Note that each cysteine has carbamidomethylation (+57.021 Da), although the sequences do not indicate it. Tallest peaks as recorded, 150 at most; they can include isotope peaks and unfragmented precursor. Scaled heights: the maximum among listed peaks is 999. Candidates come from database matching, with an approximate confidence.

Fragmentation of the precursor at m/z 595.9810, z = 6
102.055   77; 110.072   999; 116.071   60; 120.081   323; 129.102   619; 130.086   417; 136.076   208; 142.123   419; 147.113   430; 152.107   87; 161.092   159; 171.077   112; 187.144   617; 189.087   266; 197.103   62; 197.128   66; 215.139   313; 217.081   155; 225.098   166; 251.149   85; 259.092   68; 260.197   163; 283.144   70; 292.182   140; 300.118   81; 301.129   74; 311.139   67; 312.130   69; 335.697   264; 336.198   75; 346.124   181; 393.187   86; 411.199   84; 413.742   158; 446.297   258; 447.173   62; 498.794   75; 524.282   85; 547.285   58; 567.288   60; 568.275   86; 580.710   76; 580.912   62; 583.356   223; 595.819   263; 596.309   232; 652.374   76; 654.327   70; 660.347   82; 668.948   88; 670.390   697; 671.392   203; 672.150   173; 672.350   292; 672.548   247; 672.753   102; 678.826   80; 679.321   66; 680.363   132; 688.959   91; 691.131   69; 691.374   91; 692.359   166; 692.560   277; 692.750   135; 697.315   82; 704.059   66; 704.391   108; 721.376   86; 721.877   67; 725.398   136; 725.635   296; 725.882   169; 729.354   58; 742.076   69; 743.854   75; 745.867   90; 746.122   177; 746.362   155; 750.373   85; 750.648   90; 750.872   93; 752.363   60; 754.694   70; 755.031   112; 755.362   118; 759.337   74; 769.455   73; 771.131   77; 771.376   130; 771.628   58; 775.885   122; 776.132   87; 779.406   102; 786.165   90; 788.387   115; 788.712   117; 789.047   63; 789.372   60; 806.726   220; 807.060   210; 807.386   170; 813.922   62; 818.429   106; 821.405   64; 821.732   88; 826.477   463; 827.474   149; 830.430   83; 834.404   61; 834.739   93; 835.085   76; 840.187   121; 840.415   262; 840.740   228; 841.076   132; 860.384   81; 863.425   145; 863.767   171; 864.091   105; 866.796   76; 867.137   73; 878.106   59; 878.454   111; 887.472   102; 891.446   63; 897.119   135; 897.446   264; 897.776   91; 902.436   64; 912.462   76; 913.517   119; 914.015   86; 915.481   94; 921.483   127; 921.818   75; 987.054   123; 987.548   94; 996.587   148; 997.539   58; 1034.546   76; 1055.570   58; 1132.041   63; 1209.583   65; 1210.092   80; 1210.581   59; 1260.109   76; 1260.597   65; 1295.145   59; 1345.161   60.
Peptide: ITSEELHYFVQNHFTSARMALVGLGVSHSVLK (90%)
Mods: none; Calculated monoisotopic mass: 3569.8453 Da; Precursor error: -0.8 ppm; Share of listed intensity explained: 40%; Bonds covered: 15 of 31; Protein's organism: Mus musculus; Precursor neutral mass: 3569.842 Da
Identified fragments: 102.055: imm E, 110.072: imm H, 120.081: imm F, 129.102: y1-H2O, 130.086: y1-NH3, 136.076: imm Y, 147.113: y1, 187.144: a2, 197.128: b2-H2O, 215.139: b2, 260.197: y2, 292.182: y5 2+, 312.130: internal-SHS, 335.697: y6 2+, 336.198: y6 2+ 13C, 346.124: internal-SEE, 411.199: internal-VSHS, 413.742: y8 2+, 446.297: y4, 447.173: internal-TSEE, 498.794: y10 2+, 583.356: y5, 652.374: y6-H2O, 670.390: y6, 671.392: y6 13C, 704.059: y20 3+, 704.391: y20 3+ 13C, 742.076: y21 3+, 769.455: y7, 826.477: y8, 827.474: y8 13C, 866.796: y24 3+, 867.137: y24 3+ 13C, 878.106: b23 3+, 913.517: y18 2+, 914.015: y18 2+ 13C, 987.054: y19 2+, 987.548: y19 2+ 13C, 996.587: y10

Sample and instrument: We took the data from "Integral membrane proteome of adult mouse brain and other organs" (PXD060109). Sample source (organism): Mus musculus. Sample details: genotype: wild type; material: kidney; extract: integral membrane fraction (carbonate-extracted); time: adult. Protease for the digest: trypsin.